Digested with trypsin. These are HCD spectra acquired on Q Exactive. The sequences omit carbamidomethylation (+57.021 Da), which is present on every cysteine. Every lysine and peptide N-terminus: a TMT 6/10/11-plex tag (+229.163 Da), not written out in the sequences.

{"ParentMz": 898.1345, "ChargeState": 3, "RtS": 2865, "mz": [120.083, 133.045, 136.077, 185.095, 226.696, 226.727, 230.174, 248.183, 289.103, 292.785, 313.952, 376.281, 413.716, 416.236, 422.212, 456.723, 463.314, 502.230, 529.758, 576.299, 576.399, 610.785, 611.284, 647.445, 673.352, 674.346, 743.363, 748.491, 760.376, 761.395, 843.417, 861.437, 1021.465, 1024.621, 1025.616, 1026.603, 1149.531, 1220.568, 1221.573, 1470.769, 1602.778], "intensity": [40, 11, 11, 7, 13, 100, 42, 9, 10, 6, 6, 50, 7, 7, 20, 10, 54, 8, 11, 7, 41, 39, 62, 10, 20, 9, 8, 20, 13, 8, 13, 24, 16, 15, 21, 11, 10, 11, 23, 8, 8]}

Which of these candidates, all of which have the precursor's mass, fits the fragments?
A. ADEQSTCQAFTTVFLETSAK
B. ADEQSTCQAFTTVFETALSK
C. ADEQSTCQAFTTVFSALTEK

Answer: B, ADEQSTCQAFTTVFETALSK. Ion types: b and y; matched: 9 for A, 13 for B and 9 for C.

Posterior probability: 0.99
Fragment ions:
120.083 → Imm-F
133.045 → Imm-C(cam)
230.174 → intact tag
289.103 → internal CQ
376.281 → y1
416.236 → b2
463.314 → y2
576.399 → y3
647.445 → y4
673.352 → b4
674.346 → b4 isotope
743.363 → b5-NH3
748.491 → y5
760.376 → b5
843.417 → b6-H2O
861.437 → b6
1021.465 → b7
1024.621 → y7
1149.531 → b8
1220.568 → b9